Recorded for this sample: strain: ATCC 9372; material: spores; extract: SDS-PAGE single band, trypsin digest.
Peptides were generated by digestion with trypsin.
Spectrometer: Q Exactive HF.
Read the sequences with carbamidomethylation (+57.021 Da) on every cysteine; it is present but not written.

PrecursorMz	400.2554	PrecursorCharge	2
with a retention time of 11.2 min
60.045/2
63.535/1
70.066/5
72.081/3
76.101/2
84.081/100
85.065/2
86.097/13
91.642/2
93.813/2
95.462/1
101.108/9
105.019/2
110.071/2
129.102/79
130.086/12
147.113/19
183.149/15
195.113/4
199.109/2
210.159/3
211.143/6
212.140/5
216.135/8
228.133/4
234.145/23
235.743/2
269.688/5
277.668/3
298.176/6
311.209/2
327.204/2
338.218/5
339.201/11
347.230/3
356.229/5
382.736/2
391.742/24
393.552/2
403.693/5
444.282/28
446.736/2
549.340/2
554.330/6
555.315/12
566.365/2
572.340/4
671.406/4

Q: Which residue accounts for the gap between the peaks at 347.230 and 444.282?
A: A gap of 97.052 fits proline (P), residue mass 97.053.

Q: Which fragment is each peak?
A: y1 +K (147.113) | y2 +S (234.145) | y3 +I (347.230) | y4 +P (444.282) | y5 +Q (572.340) | y6 +V (671.406) | b3 +KVQ (356.229) | b5 +PI (566.365) | b6²⁺ +S (327.204) | y1-H2O (129.102) | y1-NH3 (130.086) | y2-H2O (216.135) | y5-H2O (554.330) | y5-NH3 (555.315) | y5-H2O²⁺ (277.668) | b2-H2O (210.159) | b2-NH3 (211.143) | b3-H2O (338.218) | b3-NH3 (339.201) | b5-NH3 (549.340) | a1 (101.108) | parent-NH3²⁺ (391.742) | int. VQ (228.133) | int. PIS (298.176) | Imm-S (60.045) | Imm-P (70.066) | Imm-V (72.081) | Imm-K-NH3 (84.081) | Imm-L/I (86.097)

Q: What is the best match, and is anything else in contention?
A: {"KVQPISK": 0.99}

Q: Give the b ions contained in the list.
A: b3, b5 and b6.

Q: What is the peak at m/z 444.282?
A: m/z 444.282 is identified as y4, representing the last 4 residues (PISK), charge 1+.

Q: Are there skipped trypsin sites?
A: Total missed: 1 (after K1).

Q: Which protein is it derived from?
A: DNA-directed RNA polymerase subunit beta' (rpoC, A0ABM5M3F4), residues 1182 to 1188.